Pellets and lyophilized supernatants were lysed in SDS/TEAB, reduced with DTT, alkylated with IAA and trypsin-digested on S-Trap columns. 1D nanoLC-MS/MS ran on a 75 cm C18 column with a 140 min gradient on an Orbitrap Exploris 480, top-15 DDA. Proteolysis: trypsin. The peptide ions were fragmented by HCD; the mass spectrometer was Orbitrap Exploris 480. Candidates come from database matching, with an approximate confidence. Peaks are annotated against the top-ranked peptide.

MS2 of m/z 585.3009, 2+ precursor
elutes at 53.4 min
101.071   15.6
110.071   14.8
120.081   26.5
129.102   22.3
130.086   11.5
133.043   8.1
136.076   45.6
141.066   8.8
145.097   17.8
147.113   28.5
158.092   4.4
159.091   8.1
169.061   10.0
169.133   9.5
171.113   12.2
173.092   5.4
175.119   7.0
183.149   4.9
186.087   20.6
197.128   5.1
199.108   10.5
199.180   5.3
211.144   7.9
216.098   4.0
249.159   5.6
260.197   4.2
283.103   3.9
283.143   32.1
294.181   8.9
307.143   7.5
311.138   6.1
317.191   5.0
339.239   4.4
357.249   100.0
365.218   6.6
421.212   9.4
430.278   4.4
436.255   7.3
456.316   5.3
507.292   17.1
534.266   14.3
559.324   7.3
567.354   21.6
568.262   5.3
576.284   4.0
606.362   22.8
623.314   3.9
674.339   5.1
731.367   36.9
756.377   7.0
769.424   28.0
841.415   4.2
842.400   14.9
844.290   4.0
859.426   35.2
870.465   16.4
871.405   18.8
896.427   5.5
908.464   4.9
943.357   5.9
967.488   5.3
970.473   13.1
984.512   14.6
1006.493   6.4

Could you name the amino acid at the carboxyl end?
Lysine, written K.

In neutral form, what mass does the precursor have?
That works out to 1168.587 Da: (m/z − 1.00728) × 2.

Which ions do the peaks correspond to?
y1 +K 147.113; y2 +F 294.181; y3 +A 365.218; y4 +A 436.255; y5 +A 507.292; y6 +V 606.362; y7 +Y 769.424; y8 +T 870.465; y9 +N 984.512; b2 +AN 186.087; y1-H2O 129.102; y1-NH3 130.086; y9-NH3 967.488; b2-NH3 169.061; b3-NH3 283.103; a2 158.092; Imm-F 120.081; Imm-Y 136.076

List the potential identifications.
ANNTYVAAAFK (0.99)
Probable co-eluting peptide: YFQGDELAAR [z=2] - y1 175.119; b2 311.138; y3 317.191; y4 430.278; y7 731.367; y8 859.426; y9 1006.493